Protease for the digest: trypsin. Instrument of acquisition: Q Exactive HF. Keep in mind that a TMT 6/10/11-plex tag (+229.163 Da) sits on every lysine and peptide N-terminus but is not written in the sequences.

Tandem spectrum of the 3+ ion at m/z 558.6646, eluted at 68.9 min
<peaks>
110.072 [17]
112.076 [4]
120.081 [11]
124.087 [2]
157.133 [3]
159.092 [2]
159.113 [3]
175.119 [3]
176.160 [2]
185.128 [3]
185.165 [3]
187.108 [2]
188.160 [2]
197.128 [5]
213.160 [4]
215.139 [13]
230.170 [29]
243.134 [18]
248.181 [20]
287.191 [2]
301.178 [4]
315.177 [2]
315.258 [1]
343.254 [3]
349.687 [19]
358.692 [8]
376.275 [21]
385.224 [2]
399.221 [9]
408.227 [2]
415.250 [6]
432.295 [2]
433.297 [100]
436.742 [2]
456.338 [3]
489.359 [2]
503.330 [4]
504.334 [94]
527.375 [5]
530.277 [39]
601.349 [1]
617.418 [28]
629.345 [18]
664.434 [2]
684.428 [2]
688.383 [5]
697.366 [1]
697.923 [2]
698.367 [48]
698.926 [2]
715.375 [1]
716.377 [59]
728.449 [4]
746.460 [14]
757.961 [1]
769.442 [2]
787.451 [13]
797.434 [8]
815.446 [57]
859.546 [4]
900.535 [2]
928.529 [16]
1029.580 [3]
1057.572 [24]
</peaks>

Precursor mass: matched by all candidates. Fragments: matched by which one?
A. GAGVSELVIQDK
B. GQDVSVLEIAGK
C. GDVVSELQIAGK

B fits best. Series b and y, matched ions: 4 for A, 14 for B and 6 for C.

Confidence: secure
Fragment assignments: 376.275 y1 +K; 433.297 y2 +G; 504.334 y3 +A; 617.418 y4 +I; 746.460 y5 +E; 859.546 y6 +L; 287.191 b1 +G; 415.250 b2 +Q; 530.277 b3 +D; 629.345 b4 +V; 716.377 b5 +S; 815.446 b6 +V; 928.529 b7 +L; 1057.572 b8 +E; 728.449 y5-H2O; 698.367 b5-H2O; 797.434 b6-H2O; 601.349 a4; 688.383 a5; 787.451 a6; 900.535 a7; 1029.580 a8; 157.133 internal IA-CO; 159.113 internal VS-CO; 185.128 internal IA; 185.165 internal VL-CO; 187.108 internal VS; 213.160 internal VL; 215.139 internal LE-CO; 243.134 internal LE; 230.170 cleaved tag